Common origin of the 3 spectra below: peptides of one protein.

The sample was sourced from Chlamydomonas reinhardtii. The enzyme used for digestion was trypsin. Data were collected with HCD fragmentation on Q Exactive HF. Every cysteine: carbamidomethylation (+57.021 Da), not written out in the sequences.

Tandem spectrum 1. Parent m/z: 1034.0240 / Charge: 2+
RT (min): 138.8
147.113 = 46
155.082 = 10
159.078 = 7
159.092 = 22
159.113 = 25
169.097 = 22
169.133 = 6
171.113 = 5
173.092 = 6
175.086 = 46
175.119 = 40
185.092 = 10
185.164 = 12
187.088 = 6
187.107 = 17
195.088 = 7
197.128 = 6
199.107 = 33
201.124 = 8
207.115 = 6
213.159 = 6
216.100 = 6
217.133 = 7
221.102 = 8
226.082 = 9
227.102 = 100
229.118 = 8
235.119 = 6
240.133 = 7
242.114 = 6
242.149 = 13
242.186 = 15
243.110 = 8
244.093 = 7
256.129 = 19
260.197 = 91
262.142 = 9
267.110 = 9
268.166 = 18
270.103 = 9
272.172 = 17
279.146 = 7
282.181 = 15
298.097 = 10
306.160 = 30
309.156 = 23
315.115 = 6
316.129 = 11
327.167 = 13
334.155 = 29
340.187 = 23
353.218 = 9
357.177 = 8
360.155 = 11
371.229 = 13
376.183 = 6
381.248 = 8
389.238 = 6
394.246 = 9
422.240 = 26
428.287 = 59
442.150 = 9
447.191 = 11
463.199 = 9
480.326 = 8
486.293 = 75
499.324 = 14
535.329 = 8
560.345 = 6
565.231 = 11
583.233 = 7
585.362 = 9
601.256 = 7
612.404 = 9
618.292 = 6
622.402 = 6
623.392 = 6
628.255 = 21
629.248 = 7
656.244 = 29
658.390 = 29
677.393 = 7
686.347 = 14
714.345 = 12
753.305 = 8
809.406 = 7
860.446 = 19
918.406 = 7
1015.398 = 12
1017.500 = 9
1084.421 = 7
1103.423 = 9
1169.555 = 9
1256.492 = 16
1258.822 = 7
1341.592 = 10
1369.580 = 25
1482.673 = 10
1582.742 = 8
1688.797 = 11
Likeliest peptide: SVGDCHPFDSPGLIVPELK, very high, 99%
Peak annotations: 147.113 (y1) | 159.113 (a2) | 169.097 (b2-H2O) | 187.107 (b2) | 242.114 (int(SPG)) | 242.186 (y2-H2O) | 260.197 (y2) | 268.166 (int(PGL)) | 340.187 (int(PEL)) | 360.155 (int(PFD)) | 371.229 (y3-H2O) | 381.248 (int(PGLI)) | 389.238 (y3) | 486.293 (y4) | 585.362 (y5) | 628.255 (a6) | 656.244 (b6) | 753.305 (b7) | 1015.398 (b9) | 1084.421 (b10-H2O) | 1256.492 (b12) | 1341.592 (a13) | 1369.580 (b13) | 1482.673 (b14)
Probable co-eluting peptide: FWEVVSDEHGIDPTGTYHGDSDLQLER, 3+, precursor 1034.81. Ions: 175.119 (y1) | 334.155 (b2) | 463.199 (b3) | 658.390 (y5) | 860.446 (y7) | 1169.555 (y10) | 1688.797 (y15)

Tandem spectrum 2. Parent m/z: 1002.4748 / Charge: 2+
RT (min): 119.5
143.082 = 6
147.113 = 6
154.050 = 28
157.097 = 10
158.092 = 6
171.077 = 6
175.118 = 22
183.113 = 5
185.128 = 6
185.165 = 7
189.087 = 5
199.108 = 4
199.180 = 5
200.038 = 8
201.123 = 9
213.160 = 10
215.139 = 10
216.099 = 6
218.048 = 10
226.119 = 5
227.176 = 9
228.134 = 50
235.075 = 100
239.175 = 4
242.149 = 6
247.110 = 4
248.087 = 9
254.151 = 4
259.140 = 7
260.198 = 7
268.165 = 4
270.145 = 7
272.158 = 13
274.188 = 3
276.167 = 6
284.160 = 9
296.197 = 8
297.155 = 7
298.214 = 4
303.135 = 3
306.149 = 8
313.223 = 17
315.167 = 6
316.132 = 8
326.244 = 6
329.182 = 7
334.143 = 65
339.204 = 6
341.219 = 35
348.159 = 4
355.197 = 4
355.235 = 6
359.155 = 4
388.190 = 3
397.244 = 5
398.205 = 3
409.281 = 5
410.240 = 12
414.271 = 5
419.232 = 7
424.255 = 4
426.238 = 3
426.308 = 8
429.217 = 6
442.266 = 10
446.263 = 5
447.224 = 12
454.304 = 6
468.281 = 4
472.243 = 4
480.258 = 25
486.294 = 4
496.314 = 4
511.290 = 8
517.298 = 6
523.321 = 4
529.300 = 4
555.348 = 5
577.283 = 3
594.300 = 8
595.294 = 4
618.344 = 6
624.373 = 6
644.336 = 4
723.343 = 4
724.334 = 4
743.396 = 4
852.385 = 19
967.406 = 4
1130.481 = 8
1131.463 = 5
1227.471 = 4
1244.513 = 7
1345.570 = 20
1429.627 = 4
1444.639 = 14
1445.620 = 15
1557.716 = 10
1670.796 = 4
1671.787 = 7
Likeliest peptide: SM(+15.99)VLLVTNYDEENGFTR, very high, 99%
Peak annotations: 158.092 (y1-NH3) | 171.077 (b2-CH4SO) | 175.118 (y1) | 235.075 (b2) | 259.140 (y2-NH3) | 270.145 (b3-CH4SO) | 276.167 (y2) | 297.155 (int(VTN-H2O)) | 306.149 (a3) | 315.167 (int(VTN)) | 316.132 (b3-H2O) | 326.244 (int(VLL)) | 334.143 (b3) | 419.232 (a4) | 429.217 (b4-H2O) | 447.224 (b4) | 480.258 (y4) | 496.314 (b5-CH4SO) | 577.283 (y5-NH3) | 594.300 (y5) | 723.343 (y6) | 852.385 (y7) | 967.406 (y8) | 1130.481 (y9) | 1227.471 (y10-NH3) | 1244.513 (y10) | 1345.570 (y11) | 1444.639 (y12) | 1557.716 (y13) | 1670.796 (y14) | 1671.787 (y14 M+1)

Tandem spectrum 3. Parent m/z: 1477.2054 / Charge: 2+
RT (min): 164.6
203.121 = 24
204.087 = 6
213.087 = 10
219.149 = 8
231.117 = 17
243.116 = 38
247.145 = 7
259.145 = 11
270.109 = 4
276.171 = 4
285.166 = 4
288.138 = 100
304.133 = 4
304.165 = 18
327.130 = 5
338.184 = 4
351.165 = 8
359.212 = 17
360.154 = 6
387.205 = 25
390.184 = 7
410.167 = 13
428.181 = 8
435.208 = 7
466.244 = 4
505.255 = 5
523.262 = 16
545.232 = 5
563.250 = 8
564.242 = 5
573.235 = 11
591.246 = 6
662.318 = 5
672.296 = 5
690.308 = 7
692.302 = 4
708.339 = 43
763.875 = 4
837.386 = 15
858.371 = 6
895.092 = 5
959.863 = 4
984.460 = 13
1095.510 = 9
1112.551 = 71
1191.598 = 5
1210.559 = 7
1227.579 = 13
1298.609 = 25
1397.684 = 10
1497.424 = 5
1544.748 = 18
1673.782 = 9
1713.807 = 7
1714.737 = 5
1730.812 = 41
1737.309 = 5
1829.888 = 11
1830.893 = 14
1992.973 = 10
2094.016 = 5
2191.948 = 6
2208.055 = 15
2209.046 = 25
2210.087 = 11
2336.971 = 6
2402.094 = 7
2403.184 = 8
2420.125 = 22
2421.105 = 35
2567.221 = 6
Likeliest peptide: GVMVFPDGGTYVGEFVADKFEGQGQYR, very high, 99%
Peak annotations: 203.121 (int(VM-CO)) | 213.087 (int(PD)) | 219.149 (int(VF-CO)) | 231.117 (int(VM)) | 247.145 (int(VF)) | 270.109 (int(PDG)) | 276.171 (int(KF)) | 288.138 (b3) | 327.130 (int(PDGG)) | 338.184 (y2) | 359.212 (a4) | 360.154 (int(FPD)) | 387.205 (b4) | 428.181 (int(PDGGT)) | 466.244 (y3) | 505.255 (y4-H2O) | 523.262 (y4) | 591.246 (int(PDGGTY)) | 708.339 (y6) | 763.875 (y13-H2O++) | 837.386 (y7) | 984.460 (y8) | 1095.510 (y9-NH3) | 1112.551 (y9) | 1210.559 (y22++) | 1227.579 (y10) | 1298.609 (y11) | 1397.684 (y12) | 1544.748 (y13) | 1673.782 (y14) | 1713.807 (y15-NH3) | 1730.812 (y15) | 1829.888 (y16) | 1830.893 (y16 M+1) | 1992.973 (y17) | 2094.016 (y18) | 2208.055 (y20) | 2209.046 (y20 M+1) | 2402.094 (y22-H2O) | 2420.125 (y22) | 2567.221 (y23)

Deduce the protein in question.
Flagellar radial spoke protein 1 (RSP1, Q27YU0).

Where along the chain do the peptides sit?
SVGDCHPFDSPGLIVPELK (167-185), SMVLLVTNYDEENGFTR (368-384), GVMVFPDGGTYVGEFVADKFEGQGQYR (613-639).

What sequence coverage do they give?
They cover 8% of the protein, 63 of its 814 residues.